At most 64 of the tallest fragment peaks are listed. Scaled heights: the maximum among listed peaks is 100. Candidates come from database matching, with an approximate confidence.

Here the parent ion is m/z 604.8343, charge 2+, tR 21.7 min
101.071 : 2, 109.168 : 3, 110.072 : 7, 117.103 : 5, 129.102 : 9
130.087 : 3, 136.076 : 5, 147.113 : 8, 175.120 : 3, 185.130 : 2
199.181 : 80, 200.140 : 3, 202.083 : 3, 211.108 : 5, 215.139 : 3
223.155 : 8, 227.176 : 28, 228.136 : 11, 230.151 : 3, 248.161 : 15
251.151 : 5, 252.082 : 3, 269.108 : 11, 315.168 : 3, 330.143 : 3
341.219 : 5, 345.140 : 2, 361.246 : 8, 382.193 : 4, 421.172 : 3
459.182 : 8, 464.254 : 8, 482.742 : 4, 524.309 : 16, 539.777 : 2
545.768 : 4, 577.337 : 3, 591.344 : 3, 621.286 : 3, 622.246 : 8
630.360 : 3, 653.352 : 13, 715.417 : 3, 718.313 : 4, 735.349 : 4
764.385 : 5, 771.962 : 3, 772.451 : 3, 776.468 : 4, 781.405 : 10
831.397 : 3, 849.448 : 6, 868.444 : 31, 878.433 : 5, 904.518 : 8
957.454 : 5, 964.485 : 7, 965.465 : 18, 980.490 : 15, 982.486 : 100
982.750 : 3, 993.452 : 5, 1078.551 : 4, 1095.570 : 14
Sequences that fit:
1. LLNSQEYITK (secure)
Modifications: none
Calculated monoisotopic mass: 1207.6449 Da
Precursor mass error: +7.6 ppm
Matched intensity: 72%
Backbone bonds with an ion: 9 of 9
Protein: Fructose-bisphosphate aldolase (Celly_0650, F0RB83)
Location: 238-247
Labelled peaks: 101.071 imm Q, 129.102 y1-H2O+, 130.087 y1-NH3+, 136.076 imm Y, 147.113 y1+, 199.181 a2+, 200.140 internal LN-CO, 202.083 internal NS, 215.139 internal IT, 227.176 b2+, 228.136 internal LN, 230.151 y2-H2O+, 248.161 y2+, 315.168 internal LNS, 330.143 internal NSQ, 341.219 b3+, 345.140 internal SQE, 361.246 y3+, 421.172 internal QEY, 459.182 internal NSQE, 482.742 y8-H2O++, 524.309 y4+, 539.777 y9-NH3++, 653.352 y5+, 764.385 y6-NH3+, 781.405 y6+, 831.397 b7-NH3+, 868.444 y7+, 965.465 y8-NH3+, 982.486 y8+, 1078.551 y9-NH3+, 1095.570 y9+

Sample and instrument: Species in the dataset: Cellulophaga lytica and Pseudosulfitobacter pseudonitzschiae. Experimental condition: material: cells from agar colonies; medium: RMAR agar (1.2% agar). Protein digestion was performed with trypsin. Instrument used: Orbitrap Exploris 480. Fragmentation used: HCD.